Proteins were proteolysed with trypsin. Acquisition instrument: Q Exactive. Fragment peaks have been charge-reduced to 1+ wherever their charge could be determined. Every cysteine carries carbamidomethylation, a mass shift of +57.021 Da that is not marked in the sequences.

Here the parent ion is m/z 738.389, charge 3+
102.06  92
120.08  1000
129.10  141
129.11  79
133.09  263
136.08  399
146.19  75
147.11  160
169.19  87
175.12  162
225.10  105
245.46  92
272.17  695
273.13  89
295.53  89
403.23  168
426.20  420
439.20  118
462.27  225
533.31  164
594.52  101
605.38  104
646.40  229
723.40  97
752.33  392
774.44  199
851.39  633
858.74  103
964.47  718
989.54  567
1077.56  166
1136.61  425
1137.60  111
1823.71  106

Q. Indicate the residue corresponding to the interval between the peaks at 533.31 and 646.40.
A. Peak-to-peak difference 113.09; matches leucine or isoleucine (L/I), residue mass 113.08.

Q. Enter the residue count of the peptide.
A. Residues: 20.

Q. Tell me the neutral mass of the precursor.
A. Neutral mass = 3 × (m/z − 1.00728) = 2212.145 Da.

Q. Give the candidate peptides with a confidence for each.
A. SHVDPSEVLIFSQQLASSLR (high, 99%)

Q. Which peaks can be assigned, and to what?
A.
* 175.12 = y1
* 462.27 = y4
* 533.31 = y5
* 646.40 = y6
* 774.44 = y7
* 989.54 = y9
* 1136.61 = y10
* 225.10 = b2
* 439.20 = b4
* 752.33 = b7
* 851.39 = b8
* 426.20 = b8²⁺
* 964.47 = b9
* 1077.56 = b10
* 102.06 = imm. E
* 120.08 = imm. F
* 129.11 = imm. R